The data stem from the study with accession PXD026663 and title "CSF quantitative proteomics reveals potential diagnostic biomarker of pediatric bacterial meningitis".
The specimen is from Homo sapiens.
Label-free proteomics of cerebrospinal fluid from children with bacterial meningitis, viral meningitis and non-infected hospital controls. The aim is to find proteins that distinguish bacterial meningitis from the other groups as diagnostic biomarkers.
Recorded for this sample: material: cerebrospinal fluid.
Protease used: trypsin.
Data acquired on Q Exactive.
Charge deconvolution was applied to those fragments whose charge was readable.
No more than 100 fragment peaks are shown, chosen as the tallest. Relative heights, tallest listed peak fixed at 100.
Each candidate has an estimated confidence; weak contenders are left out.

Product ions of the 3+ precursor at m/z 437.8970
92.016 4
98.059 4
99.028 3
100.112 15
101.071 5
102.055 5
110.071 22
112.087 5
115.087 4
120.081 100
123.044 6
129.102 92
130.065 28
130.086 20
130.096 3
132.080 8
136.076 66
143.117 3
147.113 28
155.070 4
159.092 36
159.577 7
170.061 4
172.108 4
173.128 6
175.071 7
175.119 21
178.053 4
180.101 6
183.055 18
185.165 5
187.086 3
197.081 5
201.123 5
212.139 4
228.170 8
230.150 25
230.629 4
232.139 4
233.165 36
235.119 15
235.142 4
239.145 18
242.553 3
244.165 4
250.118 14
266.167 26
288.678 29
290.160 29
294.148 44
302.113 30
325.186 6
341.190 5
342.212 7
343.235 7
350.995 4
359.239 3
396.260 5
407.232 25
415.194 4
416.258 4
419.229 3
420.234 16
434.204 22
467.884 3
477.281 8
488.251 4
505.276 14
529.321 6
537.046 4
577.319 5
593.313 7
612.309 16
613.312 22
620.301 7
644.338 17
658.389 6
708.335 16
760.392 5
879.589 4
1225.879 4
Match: VKNYVDWIM[Oxidation]K [0.99]
Mods: oxidation on M9; Share of listed intensity explained: 38%; Backbone bonds with an ion: 8 of 9; Organism: Homo sapiens; Precursor neutral mass: 1310.669 Da
Ion assignments: 129.102 is y(1)-H2O; 130.086 is y(1)-NH3; 136.076 is imm(Y); 147.113 is y(1); 159.092 is imm(W); 228.170 is b(2); 230.150 is y(2)-CH4SO; 294.148 is y(2); 325.186 is b(3)-NH3; 342.212 is b(3); 343.235 is y(3)-CH4SO; 407.232 is y(3); 477.281 is a(4); 488.251 is b(4)-NH3; 505.276 is b(4); 593.313 is y(4); 644.338 is y(5)-CH4SO; 708.335 is y(5)